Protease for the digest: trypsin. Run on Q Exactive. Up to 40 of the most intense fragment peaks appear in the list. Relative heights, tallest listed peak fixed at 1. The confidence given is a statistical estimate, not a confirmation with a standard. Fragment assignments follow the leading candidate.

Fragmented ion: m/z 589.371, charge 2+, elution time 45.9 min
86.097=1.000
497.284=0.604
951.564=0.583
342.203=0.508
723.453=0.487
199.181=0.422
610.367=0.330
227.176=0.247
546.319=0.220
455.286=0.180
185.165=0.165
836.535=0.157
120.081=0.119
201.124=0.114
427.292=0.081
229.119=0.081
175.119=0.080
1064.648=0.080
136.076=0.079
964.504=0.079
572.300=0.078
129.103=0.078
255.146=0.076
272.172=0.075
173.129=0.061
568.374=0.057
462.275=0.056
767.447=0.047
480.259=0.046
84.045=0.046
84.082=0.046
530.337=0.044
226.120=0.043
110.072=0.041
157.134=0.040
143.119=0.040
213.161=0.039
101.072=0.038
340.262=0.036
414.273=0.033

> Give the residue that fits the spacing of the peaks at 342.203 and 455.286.
Spacing 113.083 -> leucine or isoleucine (L/I), residue mass 113.084.

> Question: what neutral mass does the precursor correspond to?
1176.727 Da, where the mass equals 2 times (m/z − 1.00728).

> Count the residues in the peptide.
10 residues long.

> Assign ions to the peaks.
y1 at 175.119; y2 at 272.172; y4 at 497.284; y5 at 610.367; y6 at 723.453; y7 at 836.535; y8 at 951.564; y9 at 1064.648; b2 at 227.176; b3 at 342.203; b4 at 455.286; b5 at 568.374; y2-NH3 at 255.146; y4-NH3 at 480.259; a2 at 199.181; a4 at 427.292; LD-CO internal at 201.124; PQ internal at 226.120; LD internal at 229.119; ILL internal at 340.262; Imm-Q-NH3 at 84.045; Imm-L/I at 86.097; Imm-Q at 101.072

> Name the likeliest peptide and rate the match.
ILDILLPQPR
Confidence in the match: 99%

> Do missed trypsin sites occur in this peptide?
No missed cleavages.